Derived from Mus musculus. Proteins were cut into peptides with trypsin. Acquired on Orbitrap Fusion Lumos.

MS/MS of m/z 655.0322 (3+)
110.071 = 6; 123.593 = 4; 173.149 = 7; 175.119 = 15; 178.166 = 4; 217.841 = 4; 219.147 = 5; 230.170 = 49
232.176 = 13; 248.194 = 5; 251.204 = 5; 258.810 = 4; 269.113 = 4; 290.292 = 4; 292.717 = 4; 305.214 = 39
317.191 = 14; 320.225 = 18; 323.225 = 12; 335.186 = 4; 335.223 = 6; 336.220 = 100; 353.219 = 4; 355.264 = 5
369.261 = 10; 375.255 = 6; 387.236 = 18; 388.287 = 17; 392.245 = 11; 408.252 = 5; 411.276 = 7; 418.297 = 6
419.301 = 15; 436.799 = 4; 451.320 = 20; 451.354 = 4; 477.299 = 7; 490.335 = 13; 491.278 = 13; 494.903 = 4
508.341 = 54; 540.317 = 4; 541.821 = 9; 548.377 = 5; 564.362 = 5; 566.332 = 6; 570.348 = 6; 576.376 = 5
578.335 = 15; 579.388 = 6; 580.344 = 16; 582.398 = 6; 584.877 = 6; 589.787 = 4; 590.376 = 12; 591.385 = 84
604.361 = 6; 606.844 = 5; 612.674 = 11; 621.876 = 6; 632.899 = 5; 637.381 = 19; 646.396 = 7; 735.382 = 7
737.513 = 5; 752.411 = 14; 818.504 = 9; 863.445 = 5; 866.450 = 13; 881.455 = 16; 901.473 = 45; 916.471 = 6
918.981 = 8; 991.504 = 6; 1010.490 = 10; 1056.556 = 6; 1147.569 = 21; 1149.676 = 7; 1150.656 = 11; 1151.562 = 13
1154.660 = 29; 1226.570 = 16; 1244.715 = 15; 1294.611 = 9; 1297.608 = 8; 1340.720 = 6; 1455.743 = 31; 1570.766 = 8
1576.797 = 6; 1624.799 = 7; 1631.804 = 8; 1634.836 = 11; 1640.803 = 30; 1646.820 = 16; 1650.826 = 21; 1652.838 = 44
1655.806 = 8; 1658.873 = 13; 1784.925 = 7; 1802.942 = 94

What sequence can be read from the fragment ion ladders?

Neutral precursor mass: 1962.075 Da, from m/z 655.0322 at charge 3+.

y ions, from the C-terminus, starting at water plus a proton (19.018):
y1 451.320: +432.302 = K(+304.21)
y2 508.341: +57.021 = G
y4 752.411: +244.070 = a gap, perhaps D + E, or M(+15.99) + P
y5 881.455: +129.044 = E
y6 1010.490: +129.035 = E
y8 1226.570: +216.080 = a gap, perhaps C + L/I, or D + T, or E + S
Intact peptide (MH+) less the final y ion: 736.51 = K(+304.21) with the terminal +304.21

b ladder (N-terminus first), start = proton (1.007):
b1 737.513: +736.506 = K(+304.21) with the terminal +304.21
b ion 1340.720: +603.207 = unidentified residues
b ion 1455.743: +115.023 = D
What remains between the final b ion and the whole peptide (MH+, less water)? 489.33 = a gap, perhaps G + K(+304.21)

From b 1340.720, y 752.411 and the neutral mass: 129.04 = E

What the steps support is (+304.21)-K(+304.21)<gap 216.080>EEEDGK(+304.21); they leave the rest open.

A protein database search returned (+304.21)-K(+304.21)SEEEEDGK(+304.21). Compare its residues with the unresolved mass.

The gap of 216.080 is SE, calculated 216.075.
Peptide mass: 1962.073 Da (calculated).

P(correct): 99%
Labelled peaks:
305.214,cleaved tag
369.261,b1^2
451.320,y1
477.299,b3^2
508.341,y2
541.821,b4^2
735.382,y4-NH3
737.513,b1
752.411,y4
863.445,y5-H2O
881.455,y5
1010.490,y6
1226.570,y8
1340.720,b6
1455.743,b7